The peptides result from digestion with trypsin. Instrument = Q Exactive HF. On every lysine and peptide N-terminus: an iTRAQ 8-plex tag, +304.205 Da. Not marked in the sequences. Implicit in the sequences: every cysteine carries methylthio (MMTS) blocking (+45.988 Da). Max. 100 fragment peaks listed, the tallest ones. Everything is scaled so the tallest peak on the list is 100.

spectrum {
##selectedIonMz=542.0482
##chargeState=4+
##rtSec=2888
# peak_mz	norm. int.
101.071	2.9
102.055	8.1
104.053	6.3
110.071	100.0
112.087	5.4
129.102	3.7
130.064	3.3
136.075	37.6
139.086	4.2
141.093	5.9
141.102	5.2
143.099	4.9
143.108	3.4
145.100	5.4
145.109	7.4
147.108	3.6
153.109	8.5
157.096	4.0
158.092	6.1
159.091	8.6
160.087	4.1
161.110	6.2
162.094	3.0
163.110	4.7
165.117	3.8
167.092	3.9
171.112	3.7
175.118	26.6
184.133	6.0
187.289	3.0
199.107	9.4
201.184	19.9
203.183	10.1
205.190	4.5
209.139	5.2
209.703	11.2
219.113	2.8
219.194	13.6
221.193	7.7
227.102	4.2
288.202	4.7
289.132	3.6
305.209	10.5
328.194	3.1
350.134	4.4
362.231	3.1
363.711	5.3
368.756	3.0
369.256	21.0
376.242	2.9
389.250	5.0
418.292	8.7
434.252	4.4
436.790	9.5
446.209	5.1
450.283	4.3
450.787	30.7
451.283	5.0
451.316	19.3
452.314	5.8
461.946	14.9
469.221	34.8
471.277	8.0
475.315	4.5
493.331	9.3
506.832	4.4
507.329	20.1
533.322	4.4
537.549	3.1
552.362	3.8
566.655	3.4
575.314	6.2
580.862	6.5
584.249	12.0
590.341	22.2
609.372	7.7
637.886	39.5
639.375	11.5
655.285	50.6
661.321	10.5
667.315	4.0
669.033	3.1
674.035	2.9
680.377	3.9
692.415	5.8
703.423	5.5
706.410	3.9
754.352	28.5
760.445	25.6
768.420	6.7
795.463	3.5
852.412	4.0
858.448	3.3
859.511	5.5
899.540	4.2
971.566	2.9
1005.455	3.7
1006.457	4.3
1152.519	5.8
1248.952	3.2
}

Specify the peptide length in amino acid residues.
The peptide is 13 residues long.

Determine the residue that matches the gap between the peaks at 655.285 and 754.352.
Difference 99.067, in line with valine (V) (residue mass 99.068).

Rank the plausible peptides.
KYIFGGHVADYMR
Conf.: 0.99

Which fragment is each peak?
175.118: y1, 469.221: y3, 584.249: y4, 655.285: y5, 754.352: y6, 446.209: y7^2+, 1005.455: y9, 1152.519: y10, 369.256: b1^2+, 450.787: b2^2+, 507.329: b3^2+, 580.862: b4^2+, 609.372: b5^2+, 637.886: b6^2+, 706.410: b7^2+, 471.277: b7^3+, 158.092: y1-NH3, 289.132: y2-NH3, 537.549: prec-H2O^4+, 171.112: internal VA, 350.134: internal ADY, 104.053: imm(M), 110.071: imm(H), 112.087: imm(R-NH3), 136.075: imm(Y), 305.209: tag ion, 1006.457: y9 M+1
Probably mixed in: GLDLGVEGMK/3 at m/z 542.98, with 451.316: y1, 475.315: b2, 590.341: b3, 639.375: y3, 703.423: b4, 760.445: b5, 768.420: y4, 859.511: b6